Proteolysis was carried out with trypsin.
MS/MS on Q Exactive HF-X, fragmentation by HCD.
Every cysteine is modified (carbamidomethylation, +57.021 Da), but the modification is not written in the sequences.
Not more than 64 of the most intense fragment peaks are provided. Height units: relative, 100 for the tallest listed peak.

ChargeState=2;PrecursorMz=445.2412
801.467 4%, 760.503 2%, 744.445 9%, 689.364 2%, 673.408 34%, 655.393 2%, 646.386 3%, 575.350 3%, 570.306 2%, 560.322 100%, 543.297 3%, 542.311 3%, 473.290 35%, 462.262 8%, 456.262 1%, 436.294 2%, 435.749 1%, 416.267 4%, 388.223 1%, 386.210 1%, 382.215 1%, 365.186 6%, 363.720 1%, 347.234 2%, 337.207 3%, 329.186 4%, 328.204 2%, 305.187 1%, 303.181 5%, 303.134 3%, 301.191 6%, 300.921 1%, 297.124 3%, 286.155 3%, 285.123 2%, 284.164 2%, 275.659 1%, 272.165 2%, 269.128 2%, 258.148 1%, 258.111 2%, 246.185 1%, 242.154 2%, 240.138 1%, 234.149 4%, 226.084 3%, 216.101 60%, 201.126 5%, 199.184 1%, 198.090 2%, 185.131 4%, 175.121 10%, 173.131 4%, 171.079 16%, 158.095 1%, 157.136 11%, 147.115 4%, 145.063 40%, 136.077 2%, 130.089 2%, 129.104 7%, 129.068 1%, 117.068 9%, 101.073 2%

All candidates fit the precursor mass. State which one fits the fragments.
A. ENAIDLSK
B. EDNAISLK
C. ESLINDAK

A

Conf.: confident, 99%
Fragment assignments: 216.101 -> a2+, 462.262 -> y4+, 129.104 -> y1-H2O+, 147.115 -> y1+, 234.149 -> y2+, 646.386 -> y6+, 226.084 -> b2-H2O+, 575.350 -> y5+, 297.124 -> b3-H2O+, 130.089 -> y1-NH3+, 347.234 -> y3+
Likely also present: SGALSGLQR (2+), giving 145.063 -> b2+, 175.121 -> y1+, 303.181 -> y2+, 329.186 -> b4+, 416.267 -> y3+, 473.290 -> y4+, 560.322 -> y5+, 673.408 -> y6+, 744.445 -> y7+, 801.467 -> y8+